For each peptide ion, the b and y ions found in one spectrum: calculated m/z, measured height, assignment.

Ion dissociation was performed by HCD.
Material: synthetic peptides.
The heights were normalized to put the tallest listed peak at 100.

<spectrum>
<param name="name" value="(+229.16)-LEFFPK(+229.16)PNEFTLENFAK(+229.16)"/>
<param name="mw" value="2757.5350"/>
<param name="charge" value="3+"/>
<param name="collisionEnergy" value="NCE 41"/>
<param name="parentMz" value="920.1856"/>
<mz>343.25 376.28 447.31 472.30 594.38 610.88 619.37 708.42 716.42 766.43 780.94 837.47 854.48 863.49 905.00 948.54 950.55 961.55 997.06 1026.07 1051.60 1070.60 1083.09 1198.67 1220.74 1327.71 1441.75 1538.81</mz>
<intensity>45 54 38 100 24 30 73 29 12 48 17 18 8 4 7 2 12 3 6 3 9 1 3 5 4 2 1 8</intensity>
<ann>"b1" "y1" "y2" "b2" "y3" "b6++" "b3" "y4" "b8++" "b4" "b9++" "y5" "b10++" "b5" "b11++" "y12++" "y6" "b12++" "y13++" "b13++" "y7" "y14++" "b14++" "y8" "b6" "y9" "y10" "y11"</ann>
</spectrum>

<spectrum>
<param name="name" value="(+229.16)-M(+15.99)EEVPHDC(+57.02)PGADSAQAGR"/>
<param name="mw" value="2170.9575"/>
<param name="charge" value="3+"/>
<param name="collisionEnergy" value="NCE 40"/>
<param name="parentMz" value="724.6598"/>
<mz>175.12 232.14 303.18 377.21 431.24 465.23 484.74 502.27 506.25 542.25 589.31 622.27 635.29 699.30 704.33 719.81 734.36 775.37 832.39 929.44 1089.47 1204.50 1341.56 1438.61</mz>
<intensity>16 7 9 5 7 7 6 8 13 7 79 2 56 1 16 8 62 12 32 100 42 27 6 7</intensity>
<ann>"y1" "y2" "y3" "b1" "y4" "y10++" "b6++" "y5" "b2" "b7++" "y6" "b8++" "b3" "b10++" "y7" "y14++" "b4" "y8" "y9" "y10" "y11" "y12" "y13" "y14"</ann>
</spectrum>

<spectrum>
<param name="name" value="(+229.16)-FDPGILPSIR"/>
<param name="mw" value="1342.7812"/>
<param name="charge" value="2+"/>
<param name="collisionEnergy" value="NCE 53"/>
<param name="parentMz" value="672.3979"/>
<mz>175.12 288.20 375.24 377.24 378.24 472.29 492.27 585.37 589.32 646.34 755.48 759.42 852.53 872.51</mz>
<intensity>100 12 3 33 7 19 95 3 7 40 2 8 17 1</intensity>
<ann>"y1" "y2" "y3" "b1" "y7++" "y4" "b2" "y5" "b3" "b4" "y7" "b5" "y8" "b6"</ann>
</spectrum>

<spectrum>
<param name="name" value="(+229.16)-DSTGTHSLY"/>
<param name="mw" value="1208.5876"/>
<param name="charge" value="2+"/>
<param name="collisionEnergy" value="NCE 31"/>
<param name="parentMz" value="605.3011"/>
<mz>182.08 295.17 345.20 414.71 432.23 458.22 514.76 519.26 533.28 590.30 691.35 828.40 915.44</mz>
<intensity>7 3 4 58 2 100 17 5 3 10 61 10 4</intensity>
<ann>"y1" "y2" "b1" "b6++" "b2" "b7++" "b8++" "y4" "b3" "b4" "b5" "b6" "b7"</ann>
</spectrum>

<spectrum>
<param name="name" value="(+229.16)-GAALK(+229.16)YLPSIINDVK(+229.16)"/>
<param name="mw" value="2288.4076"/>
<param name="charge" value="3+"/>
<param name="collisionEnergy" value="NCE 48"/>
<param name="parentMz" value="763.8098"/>
<mz>287.19 358.23 376.28 429.27 450.31 475.34 531.84 542.35 588.38 590.37 636.91 680.42 704.41 817.50 899.61 1017.61 1062.67 1114.67 1175.76</mz>
<intensity>28 54 74 96 100 71 69 54 38 15 3 12 18 10 18 4 6 5 4</intensity>
<ann>"b1" "b2" "y1" "b3" "b5++" "y2" "b6++" "b4" "b7++" "y3" "b8++" "b9++" "y4" "y5" "b5" "y7" "b6" "y8" "b7"</ann>
</spectrum>

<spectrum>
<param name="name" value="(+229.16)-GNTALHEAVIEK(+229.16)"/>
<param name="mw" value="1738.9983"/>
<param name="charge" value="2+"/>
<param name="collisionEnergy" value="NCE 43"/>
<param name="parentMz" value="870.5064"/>
<mz>287.19 376.28 401.23 412.23 476.76 502.28 505.32 512.27 573.32 618.40 686.40 717.47 788.51 823.46 917.55 952.50 1023.54 1054.61 1122.61</mz>
<intensity>14 58 19 11 17 44 28 8 100 27 62 10 21 25 10 37 20 9 13</intensity>
<ann>"b1" "y1" "b2" "b6++" "b7++" "b3" "y2" "b8++" "b4" "y3" "b5" "y4" "y5" "b6" "y6" "b7" "b8" "y7" "b9"</ann>
</spectrum>

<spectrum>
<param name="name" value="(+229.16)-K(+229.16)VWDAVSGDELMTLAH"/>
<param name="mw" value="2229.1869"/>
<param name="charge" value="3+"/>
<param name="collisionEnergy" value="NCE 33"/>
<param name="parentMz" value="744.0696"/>
<mz>156.08 227.11 294.22 340.20 343.75 436.79 441.25 494.31 529.82 572.29 579.36 587.43 622.87 651.38 685.37 686.50 708.90 773.42 829.96 895.48 946.01 987.60 1038.07 1058.64 1073.49 1157.71</mz>
<intensity>100 36 3 8 4 3 6 38 15 2 19 3 6 3 1 2 31 68 38 9 7 3 2 2 2 3</intensity>
<ann>"y1" "y2" "b1++" "y3" "b2++" "b3++" "y4" "b4++" "b5++" "y5" "b6++" "b1" "b7++" "b8++" "y6" "b2" "b9++" "b10++" "b11++" "b12++" "b13++" "b4" "b15++" "b5" "y10" "b6"</ann>
</spectrum>

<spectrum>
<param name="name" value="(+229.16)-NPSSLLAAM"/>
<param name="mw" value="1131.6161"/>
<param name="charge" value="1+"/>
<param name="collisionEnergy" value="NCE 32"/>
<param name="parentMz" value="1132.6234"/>
<mz>344.21 441.27 528.30 615.33 728.41 789.42 841.50 912.54 983.57</mz>
<intensity>58 5 17 49 86 10 100 84 42</intensity>
<ann>"b1" "b2" "b3" "b4" "b5" "y8" "b6" "b7" "b8"</ann>
</spectrum>

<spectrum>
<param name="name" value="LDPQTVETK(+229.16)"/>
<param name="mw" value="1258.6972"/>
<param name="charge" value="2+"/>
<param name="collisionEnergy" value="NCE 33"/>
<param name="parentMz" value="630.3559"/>
<mz>229.12 326.17 376.28 454.23 467.77 477.32 516.30 555.28 573.81 606.37 654.35 705.43 806.48 934.54 1031.59</mz>
<intensity>4 1 19 3 5 38 100 11 2 79 5 42 69 5 5</intensity>
<ann>"b2" "b3" "y1" "b4" "y6++" "y2" "y7++" "b5" "y8++" "y3" "b6" "y4" "y5" "y6" "y7"</ann>
</spectrum>